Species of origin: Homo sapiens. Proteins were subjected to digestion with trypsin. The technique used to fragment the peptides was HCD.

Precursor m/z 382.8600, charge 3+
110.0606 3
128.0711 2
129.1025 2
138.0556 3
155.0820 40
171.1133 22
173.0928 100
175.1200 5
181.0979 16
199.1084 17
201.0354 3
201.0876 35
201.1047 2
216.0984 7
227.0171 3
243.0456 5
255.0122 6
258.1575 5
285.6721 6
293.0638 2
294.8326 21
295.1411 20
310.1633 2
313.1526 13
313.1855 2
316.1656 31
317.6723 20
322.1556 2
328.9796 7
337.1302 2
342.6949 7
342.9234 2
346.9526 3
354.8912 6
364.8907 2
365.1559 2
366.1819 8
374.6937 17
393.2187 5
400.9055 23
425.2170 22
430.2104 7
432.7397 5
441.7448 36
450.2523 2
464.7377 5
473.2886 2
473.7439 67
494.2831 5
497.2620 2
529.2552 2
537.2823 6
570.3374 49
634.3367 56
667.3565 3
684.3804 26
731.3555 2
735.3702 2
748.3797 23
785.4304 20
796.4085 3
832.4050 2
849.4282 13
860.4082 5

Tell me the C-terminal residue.
That is arginine (R).

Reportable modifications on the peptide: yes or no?
Yes: oxidation on M9.

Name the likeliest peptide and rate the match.
AEPTNPSKM(+15.99)R - 99%

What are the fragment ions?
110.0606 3 unknown
128.0711 2 unknown
129.1025 2 unknown
138.0556 3 unknown
155.0820 40 unknown
171.1133 22 int PT-CO
173.0928 100 a2
175.1200 5 y1
181.0979 16 int PT-H2O
199.1084 17 int PT
201.0354 3 unknown
201.0876 35 b2
201.1047 2 unknown
216.0984 7 int TN
227.0171 3 unknown
243.0456 5 unknown
255.0122 6 unknown
258.1575 5 y2-CH4SO
285.6721 6 y5-CH4SO++
293.0638 2 unknown
294.8326 21 unknown
295.1411 20 int PTN-H2O
310.1633 2 unknown
313.1526 13 int PTN
313.1855 2 int PSK
316.1656 31 y8+++
317.6723 20 y5++
322.1556 2 y2
328.9796 7 unknown
337.1302 2 unknown
342.6949 7 y6-CH4SO++
342.9234 2 unknown
346.9526 3 unknown
354.8912 6 unknown
364.8907 2 unknown
365.1559 2 unknown
366.1819 8 y6-NH3++
374.6937 17 y6++
393.2187 5 y7-CH4SO++
400.9055 23 unknown
425.2170 22 y7++
430.2104 7 unknown
432.7397 5 unknown
441.7448 36 y8-CH4SO++
450.2523 2 y3
464.7377 5 y8-H2O++
473.2886 2 y4-CH4SO
473.7439 67 y8++
494.2831 5 unknown
497.2620 2 unknown
529.2552 2 y9-H2O++
537.2823 6 y4
570.3374 49 y5-CH4SO
634.3367 56 y5
667.3565 3 unknown
684.3804 26 y6-CH4SO
731.3555 2 y6-NH3
735.3702 2 unknown
748.3797 23 y6
785.4304 20 y7-CH4SO
796.4085 3 unknown
832.4050 2 y7-NH3
849.4282 13 y7
860.4082 5 unknown